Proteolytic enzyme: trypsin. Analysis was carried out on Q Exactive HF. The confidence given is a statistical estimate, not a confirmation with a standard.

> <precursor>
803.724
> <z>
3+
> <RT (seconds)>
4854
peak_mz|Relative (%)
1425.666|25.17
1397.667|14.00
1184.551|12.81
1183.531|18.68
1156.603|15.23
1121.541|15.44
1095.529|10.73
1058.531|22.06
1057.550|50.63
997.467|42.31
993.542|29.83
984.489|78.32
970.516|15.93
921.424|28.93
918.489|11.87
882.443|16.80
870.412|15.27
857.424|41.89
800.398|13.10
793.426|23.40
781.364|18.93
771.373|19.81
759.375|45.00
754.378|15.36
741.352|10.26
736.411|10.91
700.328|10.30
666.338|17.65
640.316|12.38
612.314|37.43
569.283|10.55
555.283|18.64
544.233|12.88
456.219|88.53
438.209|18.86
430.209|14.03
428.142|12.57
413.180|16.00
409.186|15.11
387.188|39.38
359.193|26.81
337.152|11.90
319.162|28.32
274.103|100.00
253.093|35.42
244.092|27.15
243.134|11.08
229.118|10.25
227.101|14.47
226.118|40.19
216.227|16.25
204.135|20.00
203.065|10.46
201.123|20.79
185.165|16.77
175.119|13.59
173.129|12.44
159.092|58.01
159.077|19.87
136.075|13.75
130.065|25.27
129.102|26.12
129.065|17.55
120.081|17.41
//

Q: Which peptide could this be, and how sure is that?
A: AGDSNVARPEWLEPQFGVHDGK
Reliability: 0.99

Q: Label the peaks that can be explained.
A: 120.081 imm(F) | 129.065 b2 | 129.102 y1-H2O | 159.092 imm(W) | 203.065 int. DS | 204.135 y2 | 226.118 int. PQ | 227.101 int. PE | 243.134 int. LE | 244.092 b3 | 253.093 int. HD | 319.162 y3 | 413.180 int. PEW | 428.142 b5-NH3 | 430.209 int. PQFG | 438.209 y4-H2O | 456.219 y4 | 544.233 b6 | 555.283 y5 | 569.283 int. RPEW | 612.314 y6 | 666.338 int. PQFGVH | 759.375 y7 | 771.373 b8 | 870.412 y8-NH3 | 984.489 y9 | 997.467 b10 | 1095.529 y10-H2O | 1183.531 b11 | 1425.666 b13

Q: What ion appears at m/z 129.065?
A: The m/z 129.065 peak is b2, meaning the first 2 residues (AG), charge 1+.

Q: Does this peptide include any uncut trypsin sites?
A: None were missed.

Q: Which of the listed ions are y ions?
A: y2, y3, y4, y5, y6, y7 and y9.